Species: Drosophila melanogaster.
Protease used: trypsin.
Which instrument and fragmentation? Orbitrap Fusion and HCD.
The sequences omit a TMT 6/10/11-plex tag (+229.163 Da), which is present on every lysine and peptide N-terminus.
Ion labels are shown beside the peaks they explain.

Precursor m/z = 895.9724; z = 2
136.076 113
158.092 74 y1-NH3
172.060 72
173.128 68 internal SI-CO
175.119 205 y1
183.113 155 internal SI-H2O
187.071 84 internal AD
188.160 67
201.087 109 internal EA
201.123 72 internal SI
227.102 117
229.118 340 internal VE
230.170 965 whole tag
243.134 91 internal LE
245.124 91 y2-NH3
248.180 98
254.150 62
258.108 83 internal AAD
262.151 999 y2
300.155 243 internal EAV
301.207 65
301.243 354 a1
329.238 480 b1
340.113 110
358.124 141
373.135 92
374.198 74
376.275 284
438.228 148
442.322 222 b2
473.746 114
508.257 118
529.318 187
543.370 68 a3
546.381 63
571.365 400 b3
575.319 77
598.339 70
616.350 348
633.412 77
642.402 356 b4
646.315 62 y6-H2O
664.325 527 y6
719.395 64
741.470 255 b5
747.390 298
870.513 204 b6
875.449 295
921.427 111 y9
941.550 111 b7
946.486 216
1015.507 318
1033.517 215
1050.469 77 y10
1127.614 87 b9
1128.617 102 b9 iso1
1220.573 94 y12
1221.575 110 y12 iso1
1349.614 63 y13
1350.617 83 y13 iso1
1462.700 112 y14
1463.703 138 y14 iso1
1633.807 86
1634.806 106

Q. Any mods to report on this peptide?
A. None to report.

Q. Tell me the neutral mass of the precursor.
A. The expression (m/z − 1.00728) × 2 evaluates to 1789.930 Da.

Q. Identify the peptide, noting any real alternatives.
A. VLEAVEAADSISDSR (firm)

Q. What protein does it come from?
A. Acetyl-CoA carboxylase, isoform A (Acc, A1Z784), residues 1389 to 1403.

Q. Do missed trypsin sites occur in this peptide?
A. None were missed.